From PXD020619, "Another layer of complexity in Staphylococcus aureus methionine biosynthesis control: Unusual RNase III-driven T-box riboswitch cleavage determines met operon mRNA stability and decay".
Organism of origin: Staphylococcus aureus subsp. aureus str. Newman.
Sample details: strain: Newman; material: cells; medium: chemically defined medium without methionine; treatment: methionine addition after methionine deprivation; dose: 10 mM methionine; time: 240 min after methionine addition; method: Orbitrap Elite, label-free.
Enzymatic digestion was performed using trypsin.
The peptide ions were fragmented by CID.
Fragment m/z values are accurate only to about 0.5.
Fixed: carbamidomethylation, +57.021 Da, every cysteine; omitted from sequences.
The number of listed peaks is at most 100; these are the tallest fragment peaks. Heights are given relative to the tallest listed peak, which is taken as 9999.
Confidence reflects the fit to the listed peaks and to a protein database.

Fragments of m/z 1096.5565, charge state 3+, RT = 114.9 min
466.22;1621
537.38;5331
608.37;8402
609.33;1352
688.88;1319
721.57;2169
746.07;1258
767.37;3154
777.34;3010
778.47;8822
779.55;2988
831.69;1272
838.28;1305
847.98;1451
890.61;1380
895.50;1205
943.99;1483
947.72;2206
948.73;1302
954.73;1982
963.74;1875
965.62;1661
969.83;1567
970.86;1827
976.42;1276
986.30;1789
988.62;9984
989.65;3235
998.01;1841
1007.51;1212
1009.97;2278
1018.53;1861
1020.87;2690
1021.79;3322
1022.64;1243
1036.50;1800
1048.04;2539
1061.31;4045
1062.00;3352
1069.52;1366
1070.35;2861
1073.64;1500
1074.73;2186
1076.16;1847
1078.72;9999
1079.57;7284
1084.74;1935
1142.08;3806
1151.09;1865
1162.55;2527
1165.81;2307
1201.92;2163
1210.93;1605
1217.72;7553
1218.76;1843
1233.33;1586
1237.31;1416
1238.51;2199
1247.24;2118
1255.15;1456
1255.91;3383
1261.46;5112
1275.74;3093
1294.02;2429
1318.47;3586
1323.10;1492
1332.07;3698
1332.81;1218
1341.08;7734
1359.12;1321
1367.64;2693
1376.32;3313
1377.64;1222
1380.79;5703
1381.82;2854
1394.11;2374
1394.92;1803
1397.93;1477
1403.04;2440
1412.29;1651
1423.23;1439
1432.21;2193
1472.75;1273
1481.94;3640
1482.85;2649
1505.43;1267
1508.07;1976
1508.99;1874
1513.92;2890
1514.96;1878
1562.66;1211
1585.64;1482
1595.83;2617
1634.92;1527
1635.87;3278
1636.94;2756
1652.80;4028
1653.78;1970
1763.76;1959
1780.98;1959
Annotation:
- y4, 466.22
- y5, 537.38
- y6, 608.37
- y6 M+1, 609.33
- y7, 721.57
- b6, 767.37
- y8, 778.47
- y8 M+1, 779.55
- y18 2+, 947.72
- b17 2+, 954.73
- b8, 965.62
- y10, 988.62
- y10 M+1, 989.65
- y19 2+, 998.01
- y20 2+, 1062.00
- b9, 1078.72
- b9 M+1, 1079.57
- b19-H2O 2+ or y11-H2O, 1084.74
- b10, 1165.81
- y12, 1217.72
- y12 M+1, 1218.76
- b22 2+, 1255.91
- y24 2+, 1261.46
- y25 2+, 1318.47
- b24 2+, 1341.08
- b25 2+, 1376.32
- y13, 1380.79
- y13 M+1, 1381.82
- y14, 1481.94
- y14 M+1, 1482.85
- b28 2+, 1513.92
- y15, 1595.83
- b14, 1635.87
- b14 M+1, 1636.94
- y16, 1652.80
- y16 M+1, 1653.78
- y17, 1780.98
Candidate: LFTYKNPTLSQTIQGNTYDNPIGLAAGFDK
Assignment confidence: almost certain, 99%
Not ruled out: none close
Modifications: none
Calculated monoisotopic mass: 3286.6510 Da
Error: -1.0 ppm
Intensity explained: 55%
Cleavages seen: 20 of 29
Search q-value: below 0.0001
Protein: Dihydroorotate dehydrogenase (quinone) (pyrD, A0A0H3KAP8)
Location: 41-70
Species: Staphylococcus aureus
Neutral mass: 3286.648 Da
Residues the ladder does not order: L1-K5, P7-T8, D19-N20, P21-I22, G27-F28, D29-K30